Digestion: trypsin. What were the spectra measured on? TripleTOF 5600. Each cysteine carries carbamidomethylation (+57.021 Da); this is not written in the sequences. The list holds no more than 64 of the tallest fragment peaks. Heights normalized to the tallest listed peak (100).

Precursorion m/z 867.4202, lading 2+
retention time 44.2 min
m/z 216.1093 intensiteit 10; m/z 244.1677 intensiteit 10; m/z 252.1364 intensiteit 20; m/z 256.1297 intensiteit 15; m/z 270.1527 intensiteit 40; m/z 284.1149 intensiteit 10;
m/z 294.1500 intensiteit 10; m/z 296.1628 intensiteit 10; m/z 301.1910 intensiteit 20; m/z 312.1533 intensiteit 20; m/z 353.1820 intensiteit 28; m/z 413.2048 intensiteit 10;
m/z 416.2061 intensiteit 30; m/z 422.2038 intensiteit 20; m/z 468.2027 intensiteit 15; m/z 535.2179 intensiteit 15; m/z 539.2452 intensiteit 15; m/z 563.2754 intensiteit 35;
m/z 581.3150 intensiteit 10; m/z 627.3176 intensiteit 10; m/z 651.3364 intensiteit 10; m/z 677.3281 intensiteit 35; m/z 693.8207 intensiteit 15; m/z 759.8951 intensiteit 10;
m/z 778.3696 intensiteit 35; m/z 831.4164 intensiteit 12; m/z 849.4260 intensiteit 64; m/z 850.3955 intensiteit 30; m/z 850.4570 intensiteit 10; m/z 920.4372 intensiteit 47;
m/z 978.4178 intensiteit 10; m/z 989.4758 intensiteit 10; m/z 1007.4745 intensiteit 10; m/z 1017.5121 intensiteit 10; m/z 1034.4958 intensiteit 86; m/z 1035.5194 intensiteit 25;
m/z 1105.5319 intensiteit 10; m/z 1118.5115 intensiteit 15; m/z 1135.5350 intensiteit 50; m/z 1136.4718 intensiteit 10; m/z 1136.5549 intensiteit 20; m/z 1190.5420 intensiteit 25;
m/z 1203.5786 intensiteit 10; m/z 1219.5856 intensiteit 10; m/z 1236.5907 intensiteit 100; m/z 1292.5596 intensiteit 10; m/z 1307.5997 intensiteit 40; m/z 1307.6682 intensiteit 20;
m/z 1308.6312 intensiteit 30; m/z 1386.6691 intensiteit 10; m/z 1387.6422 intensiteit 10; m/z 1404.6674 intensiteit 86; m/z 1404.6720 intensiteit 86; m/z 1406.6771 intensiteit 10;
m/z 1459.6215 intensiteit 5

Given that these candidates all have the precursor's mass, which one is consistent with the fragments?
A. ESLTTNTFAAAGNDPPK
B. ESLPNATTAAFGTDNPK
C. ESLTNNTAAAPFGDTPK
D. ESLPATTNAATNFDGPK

Chosen: D (ESLPATTNAATNFDGPK). The matched b and y ions number 3 for A, 6 for B, 2 for C and 13 for D.

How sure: 0.99
Identified fragments: 244.17 y2 | 301.19 y3 | 312.15 b3-18 | 416.21 y4 | 563.28 y5 | 677.33 y6 | 778.37 y7 | 849.43 y8 | 920.44 y9 | 1034.50 y10 | 1118.51 y11-17 | 1135.54 y11 | 1236.59 y12 | 1307.60 y13 | 1386.67 y14-18 | 1387.64 y14-17 | 1404.67 y14